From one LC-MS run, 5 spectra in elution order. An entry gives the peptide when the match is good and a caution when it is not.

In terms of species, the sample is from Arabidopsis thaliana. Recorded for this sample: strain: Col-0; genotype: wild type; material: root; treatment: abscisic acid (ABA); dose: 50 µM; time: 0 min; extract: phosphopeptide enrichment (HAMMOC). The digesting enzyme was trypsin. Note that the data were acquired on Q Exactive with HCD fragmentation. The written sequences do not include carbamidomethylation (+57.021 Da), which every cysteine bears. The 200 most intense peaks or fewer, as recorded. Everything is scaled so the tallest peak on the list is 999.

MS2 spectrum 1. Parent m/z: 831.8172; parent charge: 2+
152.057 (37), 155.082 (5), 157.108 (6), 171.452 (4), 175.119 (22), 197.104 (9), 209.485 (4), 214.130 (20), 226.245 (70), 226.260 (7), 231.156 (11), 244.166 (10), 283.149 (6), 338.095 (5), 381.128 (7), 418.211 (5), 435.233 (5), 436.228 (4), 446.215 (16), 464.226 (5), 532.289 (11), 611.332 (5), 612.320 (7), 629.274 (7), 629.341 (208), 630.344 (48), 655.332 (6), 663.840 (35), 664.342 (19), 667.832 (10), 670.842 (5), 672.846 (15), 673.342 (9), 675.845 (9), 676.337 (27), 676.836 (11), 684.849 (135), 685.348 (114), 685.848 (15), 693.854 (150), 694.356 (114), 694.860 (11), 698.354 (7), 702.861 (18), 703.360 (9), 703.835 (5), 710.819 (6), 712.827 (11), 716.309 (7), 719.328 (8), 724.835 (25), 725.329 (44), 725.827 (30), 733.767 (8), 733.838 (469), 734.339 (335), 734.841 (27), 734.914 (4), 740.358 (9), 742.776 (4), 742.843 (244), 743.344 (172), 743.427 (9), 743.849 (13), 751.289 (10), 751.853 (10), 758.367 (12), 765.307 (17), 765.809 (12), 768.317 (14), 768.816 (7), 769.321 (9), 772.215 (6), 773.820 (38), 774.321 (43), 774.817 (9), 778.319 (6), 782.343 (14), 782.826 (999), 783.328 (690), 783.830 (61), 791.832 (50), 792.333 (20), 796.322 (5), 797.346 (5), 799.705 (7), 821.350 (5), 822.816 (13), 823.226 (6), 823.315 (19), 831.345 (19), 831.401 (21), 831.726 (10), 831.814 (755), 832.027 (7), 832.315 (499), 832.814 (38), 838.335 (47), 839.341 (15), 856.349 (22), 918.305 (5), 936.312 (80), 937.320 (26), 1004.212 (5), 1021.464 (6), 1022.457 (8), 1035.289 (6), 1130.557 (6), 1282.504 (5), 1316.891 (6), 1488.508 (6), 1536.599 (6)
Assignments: 175.119 y1 | 435.233 y3 | 532.289 y4 | 629.341 y5 | 1282.504 y9 | 214.130 b2 | 381.128 b3 | 1488.508 b11 | 157.108 y1-H2O | 418.211 y3-NH3 | 612.320 y5-NH3 | 698.354 y6-H3PO4 | 778.319 y6-H2O | 1021.464 y8-H3PO4 | 197.104 b2-NH3 | 283.149 b3-H3PO4 | 446.215 b4-H3PO4 | 936.312 b7-H3PO4 | 782.826 p-H3PO4++ | 822.816 p-H2O++ | 823.315 p-NH3++ | 831.814 p++ | 630.344 y5 iso1 | 783.328 p-H3PO4++ iso1 | 783.830 p-H3PO4++ iso2 | 832.315 p++ iso1 | 832.814 p++ iso2 | 937.320 b7-H3PO4 iso1
Match: GRS(ph)YS(ph)RS(ph)PPPYR
Posterior probability: 0.55

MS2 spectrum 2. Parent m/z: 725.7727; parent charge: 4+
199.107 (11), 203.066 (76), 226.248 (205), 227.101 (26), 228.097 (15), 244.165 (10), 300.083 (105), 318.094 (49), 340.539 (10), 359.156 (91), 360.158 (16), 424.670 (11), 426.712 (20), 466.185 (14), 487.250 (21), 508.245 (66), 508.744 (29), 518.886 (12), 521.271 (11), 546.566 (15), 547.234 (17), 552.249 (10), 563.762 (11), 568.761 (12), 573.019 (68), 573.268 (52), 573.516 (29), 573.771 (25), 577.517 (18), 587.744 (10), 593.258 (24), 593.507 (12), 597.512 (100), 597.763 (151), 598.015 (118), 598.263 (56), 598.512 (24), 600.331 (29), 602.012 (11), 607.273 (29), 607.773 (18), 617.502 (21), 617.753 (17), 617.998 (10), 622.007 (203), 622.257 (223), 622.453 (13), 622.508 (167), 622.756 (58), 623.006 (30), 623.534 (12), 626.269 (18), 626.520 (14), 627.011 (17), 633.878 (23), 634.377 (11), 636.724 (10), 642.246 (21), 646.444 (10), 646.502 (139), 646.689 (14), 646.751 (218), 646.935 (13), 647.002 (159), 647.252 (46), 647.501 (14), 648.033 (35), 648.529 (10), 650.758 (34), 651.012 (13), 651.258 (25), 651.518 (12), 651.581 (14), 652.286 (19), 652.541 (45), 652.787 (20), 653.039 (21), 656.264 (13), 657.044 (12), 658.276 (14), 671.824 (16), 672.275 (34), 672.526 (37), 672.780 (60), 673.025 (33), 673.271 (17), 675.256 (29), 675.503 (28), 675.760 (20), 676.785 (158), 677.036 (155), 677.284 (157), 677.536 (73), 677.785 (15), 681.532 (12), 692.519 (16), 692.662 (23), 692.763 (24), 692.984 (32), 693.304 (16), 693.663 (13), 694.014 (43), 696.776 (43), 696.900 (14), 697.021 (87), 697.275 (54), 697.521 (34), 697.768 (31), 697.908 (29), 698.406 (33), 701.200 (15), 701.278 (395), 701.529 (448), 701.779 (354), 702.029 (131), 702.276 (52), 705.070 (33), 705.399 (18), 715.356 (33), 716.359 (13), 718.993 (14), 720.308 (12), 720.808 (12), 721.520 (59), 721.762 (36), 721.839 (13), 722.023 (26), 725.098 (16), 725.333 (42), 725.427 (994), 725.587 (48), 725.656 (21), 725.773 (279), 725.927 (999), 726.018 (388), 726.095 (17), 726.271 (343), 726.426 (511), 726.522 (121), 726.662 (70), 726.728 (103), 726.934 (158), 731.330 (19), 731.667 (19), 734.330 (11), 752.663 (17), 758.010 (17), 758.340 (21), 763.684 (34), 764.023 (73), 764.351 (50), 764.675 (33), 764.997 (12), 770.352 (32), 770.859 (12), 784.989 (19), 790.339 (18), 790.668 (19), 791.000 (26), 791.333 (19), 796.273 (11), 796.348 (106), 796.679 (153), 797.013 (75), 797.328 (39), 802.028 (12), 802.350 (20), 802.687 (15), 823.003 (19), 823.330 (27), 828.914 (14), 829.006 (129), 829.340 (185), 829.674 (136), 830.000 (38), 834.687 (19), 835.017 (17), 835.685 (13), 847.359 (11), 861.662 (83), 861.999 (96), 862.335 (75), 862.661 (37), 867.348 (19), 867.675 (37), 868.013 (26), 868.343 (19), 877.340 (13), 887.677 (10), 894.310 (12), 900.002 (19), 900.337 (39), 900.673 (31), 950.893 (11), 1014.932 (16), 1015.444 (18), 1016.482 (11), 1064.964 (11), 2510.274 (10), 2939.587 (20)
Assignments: 359.156 y4 | 487.250 y5 | 600.331 y6 | 715.356 y7 | 426.712 y8++ | 508.245 y9++ | 656.264 y11++ | 720.308 y12++ | 518.886 y13+++ | 861.662 y21+++ | 646.502 y21++++ | 900.002 y22+++ | 675.256 y22++++ | 203.066 b2 | 318.094 b3 | 563.762 y10-H2O++ | 607.273 y11-H3PO4++ | 877.340 y15-NH3++ | 300.083 b3-H2O | 894.310 b15-H3PO4++ | 701.278 p-H3PO4++++ | 721.520 p-NH3++++ | 725.773 p++++ | 360.158 y4 iso1 | 508.744 y9++ iso1 | 607.773 y11-H3PO4++ iso1 | 646.751 y21++++ iso1 | 647.002 y21++++ iso2 | 647.252 y21++++ iso3 | 675.503 y22++++ iso1 | 675.760 y22++++ iso2 | 701.529 p-H3PO4++++ iso1 | 701.779 p-H3PO4++++ iso2 | 702.029 p-H3PO4++++ iso3 | 716.359 y7 iso1 | 720.808 y12++ iso1 | 726.018 p++++ iso1 | 726.271 p++++ iso2 | 726.522 p++++ iso3 | 861.999 y21+++ iso1 | 862.335 y21+++ iso2 | 900.337 y22+++ iso1 | 900.673 y22+++ iso2
Match: DSDPPRNS(ph)T(ph)DTDKS(ph)EYHDLKPEGG
Posterior probability: 0.40
Alternatives: DSDPPRNS(ph)TDT(ph)DKS(ph)EYHDLKPEGG, 0.35; DSDPPRNST(ph)DT(ph)DKS(ph)EYHDLKPEGG, 0.05

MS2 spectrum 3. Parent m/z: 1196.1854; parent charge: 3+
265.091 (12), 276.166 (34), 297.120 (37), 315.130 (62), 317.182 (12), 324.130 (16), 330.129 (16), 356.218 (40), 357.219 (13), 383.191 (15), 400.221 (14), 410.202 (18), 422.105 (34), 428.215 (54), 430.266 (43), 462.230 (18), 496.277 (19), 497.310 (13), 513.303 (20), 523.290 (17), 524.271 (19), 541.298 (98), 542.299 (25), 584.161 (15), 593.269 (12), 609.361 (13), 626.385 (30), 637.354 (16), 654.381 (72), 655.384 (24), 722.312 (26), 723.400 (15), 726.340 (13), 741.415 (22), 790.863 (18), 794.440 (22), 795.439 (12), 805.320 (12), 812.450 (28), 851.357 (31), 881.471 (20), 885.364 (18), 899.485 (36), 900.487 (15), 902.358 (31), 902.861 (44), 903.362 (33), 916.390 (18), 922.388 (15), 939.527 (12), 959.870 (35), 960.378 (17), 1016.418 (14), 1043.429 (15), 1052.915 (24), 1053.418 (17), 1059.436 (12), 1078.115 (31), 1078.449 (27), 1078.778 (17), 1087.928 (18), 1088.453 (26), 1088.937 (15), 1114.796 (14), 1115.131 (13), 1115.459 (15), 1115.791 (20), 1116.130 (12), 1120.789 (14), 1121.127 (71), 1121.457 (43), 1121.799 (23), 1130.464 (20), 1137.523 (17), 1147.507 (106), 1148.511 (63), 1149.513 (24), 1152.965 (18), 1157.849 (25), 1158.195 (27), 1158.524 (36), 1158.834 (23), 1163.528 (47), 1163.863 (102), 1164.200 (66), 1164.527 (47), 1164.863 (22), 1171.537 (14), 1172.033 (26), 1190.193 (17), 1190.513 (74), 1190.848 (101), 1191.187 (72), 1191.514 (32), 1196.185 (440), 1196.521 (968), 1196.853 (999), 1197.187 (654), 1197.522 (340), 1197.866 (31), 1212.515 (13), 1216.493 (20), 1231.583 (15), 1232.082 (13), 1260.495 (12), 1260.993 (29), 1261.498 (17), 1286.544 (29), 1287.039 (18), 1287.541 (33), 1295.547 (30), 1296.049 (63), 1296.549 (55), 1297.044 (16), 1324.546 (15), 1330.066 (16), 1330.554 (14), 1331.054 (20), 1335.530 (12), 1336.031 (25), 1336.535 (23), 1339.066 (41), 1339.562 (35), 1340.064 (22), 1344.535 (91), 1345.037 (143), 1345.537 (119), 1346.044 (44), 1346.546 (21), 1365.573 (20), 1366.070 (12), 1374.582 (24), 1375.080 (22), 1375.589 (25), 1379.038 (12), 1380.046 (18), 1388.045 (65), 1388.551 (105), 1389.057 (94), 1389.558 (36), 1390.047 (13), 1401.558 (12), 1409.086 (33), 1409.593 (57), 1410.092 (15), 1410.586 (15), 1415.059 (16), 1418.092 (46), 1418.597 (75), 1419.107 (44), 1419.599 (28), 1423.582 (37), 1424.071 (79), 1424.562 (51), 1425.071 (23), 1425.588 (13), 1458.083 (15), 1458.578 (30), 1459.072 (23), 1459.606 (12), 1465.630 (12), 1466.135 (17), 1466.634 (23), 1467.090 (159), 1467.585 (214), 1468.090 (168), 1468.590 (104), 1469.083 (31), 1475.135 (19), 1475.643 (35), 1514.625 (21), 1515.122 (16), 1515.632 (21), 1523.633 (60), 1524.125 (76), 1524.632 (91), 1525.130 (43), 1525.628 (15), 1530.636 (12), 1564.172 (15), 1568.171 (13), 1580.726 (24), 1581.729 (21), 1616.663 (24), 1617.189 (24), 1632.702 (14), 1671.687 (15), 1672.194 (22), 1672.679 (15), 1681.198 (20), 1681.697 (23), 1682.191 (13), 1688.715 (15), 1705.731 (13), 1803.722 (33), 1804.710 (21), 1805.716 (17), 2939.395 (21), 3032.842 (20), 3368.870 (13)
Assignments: 276.166 y2 | 462.230 y4 | 593.269 y5 | 722.312 y6 | 851.357 y7 | 922.388 y8 | 1147.507 y10 | 805.320 y14++ | 1803.722 y16 | 902.358 y16++ | 959.870 y17++ | 1087.928 y20++ | 1260.495 y23++ | 1344.535 y25++ | 1388.045 y26++ | 1423.582 y27++ | 1467.090 y28++ | 1523.633 y29++ | 1120.789 y32+++ | 356.218 b3 | 541.298 b5 | 654.381 b6 | 741.415 b7 | 812.450 b8 | 899.485 b9 | 1130.464 y10-NH3 | 1374.582 y13-H3PO4 | 1705.731 y16-H3PO4 | 1295.547 y25-H3PO4++ | 1335.530 y25-H2O++ | 1336.031 y25-NH3++ | 1339.066 y26-H3PO4++ | 1379.038 y26-H2O++ | 1415.059 y27-NH3++ | 1418.092 y28-H3PO4++ | 1458.083 y28-H2O++ | 1458.578 y28-NH3++ | 1514.625 y29-H2O++ | 1671.687 y32-H2O++ | 523.290 b5-H2O | 524.271 b5-NH3 | 637.354 b6-NH3 | 723.400 b7-H2O | 794.440 b8-H2O | 881.471 b9-H2O | 1171.537 b24-H3PO4++ | 513.303 a5 | 626.385 a6 | 1163.528 p-H3PO4+++ | 1190.193 p-H2O+++ | 1190.513 p-NH3+++ | 1196.185 p+++ | 297.120 int. EGQ-H2O | 315.130 int. EGQ | 330.129 int. EEA | 400.221 int. QISA | 428.215 int. IEGQ | 357.219 b3 iso1 | 542.299 b5 iso1 | 655.384 b6 iso1 | 795.439 b8-H2O iso1 | 900.487 b9 iso1 | 902.861 y16++ iso1 | 903.362 y16++ iso2 | 960.378 y17++ iso1 | 1148.511 y10 iso1 | 1149.513 y10 iso2 | 1163.863 p-H3PO4+++ iso1 | 1164.200 p-H3PO4+++ iso2 | 1164.527 p-H3PO4+++ iso3 | 1172.033 b24-H3PO4++ iso1 | 1190.848 p-NH3+++ iso1 | 1191.187 p-NH3+++ iso2 | 1191.514 p-NH3+++ iso3 | 1196.521 p+++ iso1 | 1196.853 p+++ iso2 | 1197.187 p+++ iso3 | 1260.993 y23++ iso1 | 1261.498 y23++ iso2 | 1296.049 y25-H3PO4++ iso1 | 1296.549 y25-H3PO4++ iso2 | 1297.044 y25-H3PO4++ iso3 | 1336.535 y25-NH3++ iso1 | 1339.562 y26-H3PO4++ iso1 | 1340.064 y26-H3PO4++ iso2 | 1345.037 y25++ iso1 | 1345.537 y25++ iso2 | 1346.044 y25++ iso3 | 1375.589 y13-H3PO4 iso1 | 1388.551 y26++ iso1 | 1389.057 y26++ iso2 | 1389.558 y26++ iso3 | 1418.597 y28-H3PO4++ iso1 | 1419.107 y28-H3PO4++ iso2 | 1419.599 y28-H3PO4++ iso3 | 1424.071 y27++ iso1 | 1424.562 y27++ iso2 | 1425.071 y27++ iso3 | 1459.072 y28-NH3++ iso1 | 1467.585 y28++ iso1 | 1468.090 y28++ iso2 | 1468.590 y28++ iso3 | 1515.122 y29-H2O++ iso1 | 1515.632 y29-H2O++ iso2 | 1524.125 y29++ iso1 | 1524.632 y29++ iso2 | 1525.130 y29++ iso3 | 1672.194 y32-H2O++ iso1 | 1804.710 y16 iso1 | 1805.716 y16 iso2
Match: LIEGQISASPASEEAGQN(deam)GHHAS(ph)SPQAEEMGETR
Posterior probability: 0.90
Mods: deamidation on N18 and phosphorylation on S23; Molecular formula: C142H225N44O61PS; Cleavages seen: 19 of 33

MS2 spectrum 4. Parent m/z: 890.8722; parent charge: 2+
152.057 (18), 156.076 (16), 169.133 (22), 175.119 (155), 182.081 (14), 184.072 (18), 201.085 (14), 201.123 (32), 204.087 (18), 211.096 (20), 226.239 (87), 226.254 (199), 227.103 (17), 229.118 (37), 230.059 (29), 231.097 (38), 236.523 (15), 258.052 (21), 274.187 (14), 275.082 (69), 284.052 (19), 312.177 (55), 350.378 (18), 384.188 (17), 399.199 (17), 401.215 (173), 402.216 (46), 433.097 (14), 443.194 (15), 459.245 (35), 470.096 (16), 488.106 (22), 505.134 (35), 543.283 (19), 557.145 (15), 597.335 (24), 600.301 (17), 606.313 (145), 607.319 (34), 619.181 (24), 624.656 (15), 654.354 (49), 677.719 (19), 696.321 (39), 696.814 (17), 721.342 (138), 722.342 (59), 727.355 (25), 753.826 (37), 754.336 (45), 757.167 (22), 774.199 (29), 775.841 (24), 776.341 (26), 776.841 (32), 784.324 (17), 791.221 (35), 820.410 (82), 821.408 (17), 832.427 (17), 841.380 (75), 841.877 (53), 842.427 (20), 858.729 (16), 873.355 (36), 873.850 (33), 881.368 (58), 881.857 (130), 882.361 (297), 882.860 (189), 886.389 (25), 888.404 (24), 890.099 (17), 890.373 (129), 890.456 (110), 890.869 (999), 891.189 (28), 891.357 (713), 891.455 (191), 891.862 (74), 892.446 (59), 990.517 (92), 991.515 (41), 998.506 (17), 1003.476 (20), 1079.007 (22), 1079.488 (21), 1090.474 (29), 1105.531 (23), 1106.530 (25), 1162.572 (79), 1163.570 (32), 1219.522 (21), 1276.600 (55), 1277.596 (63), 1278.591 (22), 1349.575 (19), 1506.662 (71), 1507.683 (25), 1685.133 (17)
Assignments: 175.119 y1 | 312.177 y2 | 459.245 y3 | 606.313 y4 | 721.342 y5 | 820.410 y6 | 990.517 y8 | 1105.531 y9 | 1162.572 y10 | 1276.600 y11 | 696.321 y12++ | 1506.662 y13 | 753.826 y13++ | 275.082 b2 | 505.134 b4 | 619.181 b5 | 791.221 b7 | 258.052 b2-NH3 | 488.106 b4-NH3 | 774.199 b7-NH3 | 881.857 p-H2O++ | 882.361 p-NH3++ | 890.869 p++ | 607.319 y4 iso1 | 722.342 y5 iso1 | 821.408 y6 iso1 | 882.860 p-NH3++ iso1 | 991.515 y8 iso1 | 1106.530 y9 iso1 | 1163.570 y10 iso1 | 1277.596 y11 iso1 | 1278.591 y11 iso2
Match: CNN(deam)DNGDVAVDFFHR
Posterior probability: 0.85
Alternatives: CNNDN(deam)GDVAVDFFHR, 0.10
Mods: deamidation on N3; Molecular formula: C74H105N23O27S; Cleavages seen: 12 of 14

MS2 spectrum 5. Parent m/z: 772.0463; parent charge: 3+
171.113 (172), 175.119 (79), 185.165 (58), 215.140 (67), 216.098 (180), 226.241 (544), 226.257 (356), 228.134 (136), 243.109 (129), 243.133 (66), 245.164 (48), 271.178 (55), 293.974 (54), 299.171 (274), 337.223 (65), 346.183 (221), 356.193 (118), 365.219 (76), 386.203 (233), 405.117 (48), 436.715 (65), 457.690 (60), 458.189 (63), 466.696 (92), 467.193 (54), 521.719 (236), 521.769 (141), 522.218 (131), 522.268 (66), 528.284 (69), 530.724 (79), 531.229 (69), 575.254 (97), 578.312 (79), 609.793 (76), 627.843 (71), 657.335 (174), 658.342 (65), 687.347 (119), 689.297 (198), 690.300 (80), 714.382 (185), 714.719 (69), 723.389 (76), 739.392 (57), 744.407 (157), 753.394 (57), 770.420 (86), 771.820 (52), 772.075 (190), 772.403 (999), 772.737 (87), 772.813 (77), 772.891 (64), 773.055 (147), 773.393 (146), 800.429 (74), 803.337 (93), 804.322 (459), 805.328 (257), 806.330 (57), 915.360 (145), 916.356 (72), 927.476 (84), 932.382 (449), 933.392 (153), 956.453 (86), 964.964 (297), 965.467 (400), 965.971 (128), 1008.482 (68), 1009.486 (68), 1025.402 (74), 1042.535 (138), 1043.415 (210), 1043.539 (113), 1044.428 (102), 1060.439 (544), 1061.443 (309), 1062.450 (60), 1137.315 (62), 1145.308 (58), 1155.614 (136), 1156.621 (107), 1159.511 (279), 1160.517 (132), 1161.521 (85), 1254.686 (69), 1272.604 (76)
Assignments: 175.119 y1 | 346.183 y3 | 575.254 y5 | 689.297 y6 | 804.322 y7 | 932.382 y8 | 466.696 y8++ | 1060.439 y9 | 530.724 y9++ | 1159.511 y10 | 1272.604 y11 | 964.964 y17++ | 1008.482 y18++ | 171.113 b2 | 299.171 b3 | 386.203 b4 | 687.347 b7 | 800.429 b8 | 1042.535 b10 | 1155.614 b11 | 1254.686 b12 | 915.360 y8-NH3 | 457.690 y8-H2O++ | 1043.415 y9-NH3 | 521.719 y9-H2O++ | 956.453 y17-NH3++ | 271.178 a3 | 216.098 int. QS | 228.134 int. VQ | 243.109 int. NQ | 356.193 int. LNQ | 657.335 int. PGFLNQ | 458.189 y8-H2O++ iso1 | 522.218 y9-H2O++ iso1 | 531.229 y9++ iso1 | 658.342 int. PGFLNQ iso1 | 690.300 y6 iso1 | 805.328 y7 iso1 | 806.330 y7 iso2 | 916.356 y8-NH3 iso1 | 933.392 y8 iso1 | 965.467 y17++ iso1 | 965.971 y17++ iso2 | 1043.539 b10 iso1 | 1044.428 y9-NH3 iso1 | 1061.443 y9 iso1 | 1062.450 y9 iso2 | 1156.621 b11 iso1 | 1160.517 y10 iso1 | 1161.521 y10 iso2
Match: AVQSPGFLNQLVQQN(deam)NNDGNR
Posterior probability: 0.95
Mods: deamidation on N15; Molecular formula: C96H152N32O35; Cleavages seen: 14 of 20